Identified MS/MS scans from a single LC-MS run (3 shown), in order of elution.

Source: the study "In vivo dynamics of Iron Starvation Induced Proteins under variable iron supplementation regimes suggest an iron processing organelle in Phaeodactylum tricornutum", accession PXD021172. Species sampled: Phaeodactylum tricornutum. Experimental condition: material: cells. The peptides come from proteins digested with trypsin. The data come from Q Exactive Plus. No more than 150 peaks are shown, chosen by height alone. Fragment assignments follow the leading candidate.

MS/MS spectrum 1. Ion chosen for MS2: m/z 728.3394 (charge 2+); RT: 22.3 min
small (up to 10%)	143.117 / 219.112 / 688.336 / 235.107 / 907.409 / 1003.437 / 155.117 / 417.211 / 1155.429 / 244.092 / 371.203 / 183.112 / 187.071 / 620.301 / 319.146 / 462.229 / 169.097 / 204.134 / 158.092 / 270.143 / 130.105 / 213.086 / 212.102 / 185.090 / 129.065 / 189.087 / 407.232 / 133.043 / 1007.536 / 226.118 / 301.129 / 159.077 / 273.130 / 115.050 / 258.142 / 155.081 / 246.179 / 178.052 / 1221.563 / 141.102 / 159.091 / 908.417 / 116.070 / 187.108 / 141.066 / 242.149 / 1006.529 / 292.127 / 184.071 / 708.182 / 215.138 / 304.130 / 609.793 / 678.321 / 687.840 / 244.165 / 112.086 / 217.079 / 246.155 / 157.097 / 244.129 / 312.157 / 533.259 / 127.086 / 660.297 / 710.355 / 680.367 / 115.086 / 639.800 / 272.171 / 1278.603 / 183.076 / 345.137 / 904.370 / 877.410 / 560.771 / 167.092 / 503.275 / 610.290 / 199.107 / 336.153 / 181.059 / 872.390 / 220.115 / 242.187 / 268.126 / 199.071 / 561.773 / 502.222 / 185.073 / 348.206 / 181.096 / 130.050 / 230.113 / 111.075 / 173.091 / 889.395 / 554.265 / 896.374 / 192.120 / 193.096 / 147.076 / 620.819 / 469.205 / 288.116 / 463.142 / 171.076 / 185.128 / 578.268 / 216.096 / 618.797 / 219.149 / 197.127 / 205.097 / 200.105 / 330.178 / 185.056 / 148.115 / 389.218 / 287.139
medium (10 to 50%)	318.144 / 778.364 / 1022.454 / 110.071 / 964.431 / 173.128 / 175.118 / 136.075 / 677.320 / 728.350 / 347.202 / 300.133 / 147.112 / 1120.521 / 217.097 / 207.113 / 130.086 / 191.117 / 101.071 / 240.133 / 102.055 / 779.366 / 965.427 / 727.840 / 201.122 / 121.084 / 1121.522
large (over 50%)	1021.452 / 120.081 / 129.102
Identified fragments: 175.118 y1 +R, 246.155 y2 +A, 347.202 y3 +T, 462.229 y4 +D, 620.301 y6 +SA, 677.320 y7 +G, 778.364 y8 +T, 907.409 y9 +E, 964.431 y10 +G, 1021.452 y11 +G, 1120.521 y12 +V, 1221.563 y13 +T, 235.107 b2 +FS, 336.153 b3 +T, 158.092 y1-NH3, 330.178 y3-NH3, 889.395 y9-H2O, 1003.437 y11-H2O, 502.222 y11-H2O++, 217.097 b2-H2O, 318.144 b3-H2O, 417.211 b4-H2O, 660.297 b7-H2O, 207.113 a2, 115.050 internal GG, 129.102 internal VG-CO, 141.066 internal TG-H2O, 155.081 internal TA-H2O, 157.097 internal VG, 159.077 internal TG, 171.076 internal ST-H2O, 173.091 internal TA, 173.128 internal TV-CO, 183.112 internal TV-H2O, 187.071 internal GE, 189.087 internal ST, 199.071 internal DT-H2O, 201.122 internal TV, 216.096 internal GSA, 217.079 internal DT, 240.133 internal TVG-H2O, 244.092 internal GGE, 258.142 internal TVG, 288.116 internal GET, 345.137 internal GGET, 102.055 imm E, 112.086 imm R-NH3, 120.081 imm F, 121.084 imm F isotope, 130.105 internal VG-CO isotope, 319.146 b3-H2O isotope, 348.206 y3 isotope, 678.321 y7 isotope, 779.366 y8 isotope, 908.417 y9 isotope, 965.427 y10 isotope, 1022.454 y11 isotope, 1121.522 y12 isotope
Match: FSTVGGETGSADTAR
Confidence: 99%
Precursor error: +0.3 ppm
Bond coverage: 12 of 14
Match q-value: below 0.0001
From protein: Catalase (PTTT1_LOCUS50403, A0A8J9X883)
Species: Phaeodactylum tricornutum
Neutral mass: 1454.664 Da

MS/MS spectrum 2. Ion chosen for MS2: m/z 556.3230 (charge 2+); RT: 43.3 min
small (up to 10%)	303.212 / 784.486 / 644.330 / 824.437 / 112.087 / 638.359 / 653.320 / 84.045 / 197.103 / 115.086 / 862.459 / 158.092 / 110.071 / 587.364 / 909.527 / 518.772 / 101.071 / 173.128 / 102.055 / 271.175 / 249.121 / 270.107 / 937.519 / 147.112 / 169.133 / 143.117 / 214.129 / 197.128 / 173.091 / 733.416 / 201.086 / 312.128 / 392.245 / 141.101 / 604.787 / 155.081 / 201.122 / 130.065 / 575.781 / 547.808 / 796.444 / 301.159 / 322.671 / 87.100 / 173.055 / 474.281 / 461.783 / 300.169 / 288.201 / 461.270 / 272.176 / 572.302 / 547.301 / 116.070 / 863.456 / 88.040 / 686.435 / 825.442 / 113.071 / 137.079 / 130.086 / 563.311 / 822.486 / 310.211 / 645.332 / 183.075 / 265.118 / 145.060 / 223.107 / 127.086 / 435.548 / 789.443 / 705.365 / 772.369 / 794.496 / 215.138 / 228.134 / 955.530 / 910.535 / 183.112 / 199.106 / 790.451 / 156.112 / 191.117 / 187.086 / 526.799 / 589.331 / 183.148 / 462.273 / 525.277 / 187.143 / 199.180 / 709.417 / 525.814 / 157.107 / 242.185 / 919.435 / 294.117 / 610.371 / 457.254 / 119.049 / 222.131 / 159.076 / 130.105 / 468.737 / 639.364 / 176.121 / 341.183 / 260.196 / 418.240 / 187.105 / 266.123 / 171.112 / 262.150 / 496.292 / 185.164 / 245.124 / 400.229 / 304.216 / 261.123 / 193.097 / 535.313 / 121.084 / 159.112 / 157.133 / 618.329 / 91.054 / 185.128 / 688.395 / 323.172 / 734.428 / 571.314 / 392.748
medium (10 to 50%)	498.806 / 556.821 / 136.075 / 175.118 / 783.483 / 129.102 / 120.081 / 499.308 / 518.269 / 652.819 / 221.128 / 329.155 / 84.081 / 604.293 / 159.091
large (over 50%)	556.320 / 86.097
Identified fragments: 175.118 y1 +R, 288.201 y2 +L, 474.281 y3 +W, 587.364 y4 +L, 686.435 y5 +V, 783.483 y6 +P, 392.245 y6++, 498.806 y8++ +GR, 173.055 b2 +DG, 329.155 b3 +R, 525.277 b5 +PV, 638.359 b6 +L, 824.437 b7 +W, 937.519 b8 +L, 157.107 y1-H2O, 158.092 y1-NH3, 271.175 y2-NH3, 457.254 y3-NH3, 461.783 y7-NH3++, 312.128 b3-NH3, 88.040 a1, 145.060 a2, 301.159 a3, 796.444 a7, 909.527 a8, 547.808 precursor-NH3++, 556.320 precursor++, 169.133 internal PV-CO, 197.128 internal PV, 214.129 internal GR, 310.211 internal PVL, 496.292 internal PVLW, 86.097 imm L/I, 112.087 imm R-NH3, 159.091 imm W, 87.100 imm L/I isotope, 176.121 y1 isotope, 392.748 y6++ isotope, 499.308 y8++ isotope, 556.821 precursor++ isotope, 639.364 b6 isotope, 784.486 y6 isotope, 825.442 b7 isotope, 910.535 a8 isotope
Match: DGRPVLWLR
Confidence: 99%
Precursor error: +1.5 ppm
Bond coverage: 8 of 8
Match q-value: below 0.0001
From protein: CRAL-TRIO domain-containing protein (PTTT1_LOCUS11719, A0A8J9X0J1)
Species: Phaeodactylum tricornutum
Neutral mass: 1110.631 Da
Apparently also in the isolation window: IWDSTSSVTVQGGSLK/3 at m/z 555.62, with 147.112 y1, 260.196 y2, 300.169 b2, 461.270 y5, 589.331 y6, 688.395 y7, 789.443 y8

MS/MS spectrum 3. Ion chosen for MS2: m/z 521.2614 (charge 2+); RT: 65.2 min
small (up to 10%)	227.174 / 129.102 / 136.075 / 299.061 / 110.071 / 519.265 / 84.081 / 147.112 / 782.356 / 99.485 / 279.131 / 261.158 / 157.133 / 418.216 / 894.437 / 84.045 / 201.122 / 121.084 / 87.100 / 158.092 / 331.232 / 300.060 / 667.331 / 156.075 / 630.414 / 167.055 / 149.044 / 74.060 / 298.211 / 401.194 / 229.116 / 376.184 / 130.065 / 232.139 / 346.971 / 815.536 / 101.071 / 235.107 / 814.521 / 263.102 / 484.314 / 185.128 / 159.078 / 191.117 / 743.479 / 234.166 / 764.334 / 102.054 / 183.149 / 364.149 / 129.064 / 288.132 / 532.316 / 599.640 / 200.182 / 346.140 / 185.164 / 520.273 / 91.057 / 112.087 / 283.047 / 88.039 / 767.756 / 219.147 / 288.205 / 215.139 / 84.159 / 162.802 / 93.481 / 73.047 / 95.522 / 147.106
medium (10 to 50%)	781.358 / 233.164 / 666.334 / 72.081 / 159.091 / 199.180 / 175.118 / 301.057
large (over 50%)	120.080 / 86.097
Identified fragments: 175.118 y1 +R, 232.139 y2 +G, 418.216 y3 +W, 519.265 y4 +T, 666.334 y5 +F, 781.358 y6 +D, 894.437 y7 +L, 261.158 b2 +FL, 376.184 b3 +D, 158.092 y1-NH3, 401.194 y3-NH3, 764.334 y6-NH3, 233.164 a2, 201.122 internal LD-CO, 229.116 internal LD, 235.107 internal DF-CO, 263.102 internal DF, 288.132 internal TW, 346.140 internal DFT-H2O, 364.149 internal DFT, 74.060 imm T, 86.097 imm L/I, 88.039 imm D, 112.087 imm R-NH3, 120.080 imm F, 159.091 imm W, 87.100 imm L/I isotope, 121.084 imm F isotope, 234.166 a2 isotope, 520.273 y4 isotope, 667.331 y5 isotope, 782.356 y6 isotope
Match: FLDFTWGR
Confidence: 99%
Precursor error: +0.3 ppm
Bond coverage: 7 of 7
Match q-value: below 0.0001
From protein: EF-hand domain-containing protein (PTTT1_LOCUS8239, A0A8J9TFE0)
Species: Phaeodactylum tricornutum
Neutral mass: 1040.508 Da